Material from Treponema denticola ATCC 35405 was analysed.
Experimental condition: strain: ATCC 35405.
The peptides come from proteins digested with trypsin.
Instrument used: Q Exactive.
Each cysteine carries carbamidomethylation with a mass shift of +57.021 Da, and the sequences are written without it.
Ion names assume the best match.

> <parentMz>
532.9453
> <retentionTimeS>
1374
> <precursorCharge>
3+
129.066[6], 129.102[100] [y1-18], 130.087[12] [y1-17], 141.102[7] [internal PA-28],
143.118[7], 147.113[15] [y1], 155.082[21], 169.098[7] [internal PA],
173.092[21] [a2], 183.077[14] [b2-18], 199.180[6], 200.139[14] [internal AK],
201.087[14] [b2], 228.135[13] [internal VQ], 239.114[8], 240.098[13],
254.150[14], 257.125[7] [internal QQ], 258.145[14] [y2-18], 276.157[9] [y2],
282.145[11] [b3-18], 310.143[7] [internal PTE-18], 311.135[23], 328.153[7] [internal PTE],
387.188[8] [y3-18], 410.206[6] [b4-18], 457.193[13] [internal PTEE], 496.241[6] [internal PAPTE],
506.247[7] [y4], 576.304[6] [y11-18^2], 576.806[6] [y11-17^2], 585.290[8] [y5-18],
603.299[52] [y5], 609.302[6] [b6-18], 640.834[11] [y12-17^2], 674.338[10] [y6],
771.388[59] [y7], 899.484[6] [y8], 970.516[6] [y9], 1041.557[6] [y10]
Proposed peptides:
#1 EAVQQAAKPAPTEEK (firm, 99%)
PTMs: none; Monoisotopic mass: 1595.8155 Da; Error: -0.9 ppm; Matched intensity: 83%; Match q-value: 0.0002